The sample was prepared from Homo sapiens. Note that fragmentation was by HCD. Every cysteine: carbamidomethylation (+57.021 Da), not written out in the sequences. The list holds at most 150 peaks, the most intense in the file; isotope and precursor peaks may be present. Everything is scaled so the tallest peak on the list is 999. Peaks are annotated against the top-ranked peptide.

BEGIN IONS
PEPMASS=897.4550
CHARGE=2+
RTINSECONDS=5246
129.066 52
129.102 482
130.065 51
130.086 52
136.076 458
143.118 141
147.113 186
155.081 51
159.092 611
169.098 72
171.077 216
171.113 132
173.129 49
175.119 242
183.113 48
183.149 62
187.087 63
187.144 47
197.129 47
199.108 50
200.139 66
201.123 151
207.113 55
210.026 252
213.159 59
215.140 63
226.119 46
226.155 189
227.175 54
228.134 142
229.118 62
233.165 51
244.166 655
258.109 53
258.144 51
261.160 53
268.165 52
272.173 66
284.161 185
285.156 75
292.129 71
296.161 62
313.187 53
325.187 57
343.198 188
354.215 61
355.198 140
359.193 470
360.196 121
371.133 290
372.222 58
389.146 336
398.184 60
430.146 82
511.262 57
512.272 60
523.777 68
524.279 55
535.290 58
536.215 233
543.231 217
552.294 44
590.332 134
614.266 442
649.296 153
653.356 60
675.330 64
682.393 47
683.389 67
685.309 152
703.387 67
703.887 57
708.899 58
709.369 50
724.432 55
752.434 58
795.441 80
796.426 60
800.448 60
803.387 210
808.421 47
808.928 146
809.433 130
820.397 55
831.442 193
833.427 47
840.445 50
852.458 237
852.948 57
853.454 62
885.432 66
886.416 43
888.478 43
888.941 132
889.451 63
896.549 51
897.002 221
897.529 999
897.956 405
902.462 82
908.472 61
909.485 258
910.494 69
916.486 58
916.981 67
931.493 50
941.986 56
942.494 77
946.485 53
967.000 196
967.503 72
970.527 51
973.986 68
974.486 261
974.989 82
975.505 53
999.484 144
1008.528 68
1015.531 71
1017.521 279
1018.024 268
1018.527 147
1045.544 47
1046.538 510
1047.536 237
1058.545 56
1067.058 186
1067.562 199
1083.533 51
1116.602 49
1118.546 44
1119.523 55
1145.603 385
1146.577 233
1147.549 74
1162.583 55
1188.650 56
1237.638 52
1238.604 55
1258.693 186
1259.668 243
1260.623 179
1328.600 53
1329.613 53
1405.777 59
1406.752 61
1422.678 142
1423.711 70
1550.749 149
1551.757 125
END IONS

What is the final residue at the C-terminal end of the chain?
K, that is, lysine.

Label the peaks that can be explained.
147.113: y1 +K
244.166: y2 +P
372.222: y3 +Q
535.290: y4 +Y
795.441: y6 +FL
909.485: y7 +N
1046.538: y8 +H
523.777: y8++
1145.603: y9 +V
1258.693: y10 +L
1405.777: y11 +F
703.387: y11++
796.426: y12++ +W
389.146: b3 +DSW
536.215: b4 +F
649.296: b5 +L
885.432: b7 +VH
999.484: b8 +N
1422.678: b11 +FLY
1550.749: b12 +Q
129.102: y1-H2O
130.086: y1-NH3
226.155: y2-H2O
354.215: y3-H2O
355.198: y3-NH3
831.442: y13-NH3++
371.133: b3-H2O
888.941: prec-NH3++
136.076: imm. Y
159.092: imm. W
524.279: y8++ isotope
703.887: y11++ isotope
910.494: y7 isotope
1047.536: y8 isotope
1551.757: b12 isotope

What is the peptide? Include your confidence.
- DSWFLVHNFLYQPK (secure, 99%)

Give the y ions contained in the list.
y1, y2, y3, y4, y6, y7, y8, y9, y10, y11 and y12.

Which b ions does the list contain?
b3, b4, b5, b7, b8, b11 and b12.

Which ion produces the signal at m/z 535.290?
The ion y4 accounts for m/z 535.290: the last 4 residues (YQPK), charge 1+.